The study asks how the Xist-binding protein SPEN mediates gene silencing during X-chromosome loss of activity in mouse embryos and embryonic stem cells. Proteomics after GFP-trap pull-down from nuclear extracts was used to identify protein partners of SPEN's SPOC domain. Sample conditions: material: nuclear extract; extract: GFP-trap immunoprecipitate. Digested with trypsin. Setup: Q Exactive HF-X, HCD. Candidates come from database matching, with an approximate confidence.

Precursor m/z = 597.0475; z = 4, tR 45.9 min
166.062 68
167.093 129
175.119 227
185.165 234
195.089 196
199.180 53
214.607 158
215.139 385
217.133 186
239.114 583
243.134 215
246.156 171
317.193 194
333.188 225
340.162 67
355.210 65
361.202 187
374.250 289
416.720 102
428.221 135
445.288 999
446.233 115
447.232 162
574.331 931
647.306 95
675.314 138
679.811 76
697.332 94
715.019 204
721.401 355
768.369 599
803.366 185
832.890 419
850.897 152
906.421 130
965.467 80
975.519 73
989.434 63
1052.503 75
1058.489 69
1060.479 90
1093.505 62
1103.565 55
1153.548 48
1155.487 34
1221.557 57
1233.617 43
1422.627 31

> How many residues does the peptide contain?
Peptide length = 20 residues.

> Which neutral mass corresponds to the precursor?
Using (m/z − 1.00728) × 4, the mass is 2384.161 Da.

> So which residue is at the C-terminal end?
Residue: lysine (K).

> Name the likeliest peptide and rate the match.
LESVRDKFQETSDEFEAARK, probability 99%

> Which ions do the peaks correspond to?
374.250,y3
445.288,y4
574.331,y5
721.401,y6
361.202,y6^2
965.467,y8
1052.503,y9
1153.548,y10
715.019,y18^3
243.134,b2
975.519,b8
768.369,b13^2
832.890,b14^2
906.421,b15^2
416.720,y7-18^2
215.139,a2
428.221,int(EAAR)

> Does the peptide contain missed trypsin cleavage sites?
It contains 3, located after R5, K7 and R19.

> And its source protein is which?
Structural maintenance of chromosomes protein 1A (Smc1a, Q9CU62), residues 1031 to 1050.

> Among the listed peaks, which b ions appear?
b2, b8, b13, b14 and b15.